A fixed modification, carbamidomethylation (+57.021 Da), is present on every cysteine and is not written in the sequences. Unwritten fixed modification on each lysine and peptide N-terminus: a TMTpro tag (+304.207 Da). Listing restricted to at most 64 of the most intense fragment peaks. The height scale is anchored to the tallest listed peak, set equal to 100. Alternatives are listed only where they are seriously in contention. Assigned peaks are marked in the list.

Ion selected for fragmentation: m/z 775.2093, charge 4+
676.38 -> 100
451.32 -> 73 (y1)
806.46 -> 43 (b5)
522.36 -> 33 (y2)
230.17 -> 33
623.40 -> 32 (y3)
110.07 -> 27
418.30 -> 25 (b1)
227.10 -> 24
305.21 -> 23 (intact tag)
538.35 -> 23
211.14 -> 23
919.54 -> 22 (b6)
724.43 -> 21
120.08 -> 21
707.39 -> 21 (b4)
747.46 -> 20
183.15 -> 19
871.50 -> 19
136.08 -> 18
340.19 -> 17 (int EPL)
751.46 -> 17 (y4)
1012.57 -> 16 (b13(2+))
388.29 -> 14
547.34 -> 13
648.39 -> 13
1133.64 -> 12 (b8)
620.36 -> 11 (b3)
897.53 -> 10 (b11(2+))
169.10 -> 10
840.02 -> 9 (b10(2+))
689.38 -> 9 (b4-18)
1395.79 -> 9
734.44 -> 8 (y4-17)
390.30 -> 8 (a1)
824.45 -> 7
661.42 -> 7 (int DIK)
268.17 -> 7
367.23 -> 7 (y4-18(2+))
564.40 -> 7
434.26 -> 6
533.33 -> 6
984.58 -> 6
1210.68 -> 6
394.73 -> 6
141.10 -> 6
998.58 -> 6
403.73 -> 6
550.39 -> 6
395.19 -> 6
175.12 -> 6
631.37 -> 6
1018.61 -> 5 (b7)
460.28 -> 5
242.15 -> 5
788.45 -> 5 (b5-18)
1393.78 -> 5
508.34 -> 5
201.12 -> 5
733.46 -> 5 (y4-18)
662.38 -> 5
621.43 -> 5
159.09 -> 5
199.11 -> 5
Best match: ISDSVLVDIKDTEPLIQTAK
Probability: 0.99
Precursor mass error: -0.7 ppm
Share of listed intensity explained: 44%
From protein: T-complex protein 1 subunit epsilon (CCT5, P48643)
Taxon: Homo sapiens
Observed mass: 3096.808 Da
Stretches of unproven order: S2-D3, I9-K10, T12-E13, P14-I16

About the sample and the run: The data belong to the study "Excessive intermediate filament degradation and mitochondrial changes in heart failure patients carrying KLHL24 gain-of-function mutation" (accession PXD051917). The biological source of the sample is Homo sapiens. The digesting enzyme was trypsin. For these measurements the instrument was Orbitrap Exploris 480 and fragmentation was done by HCD.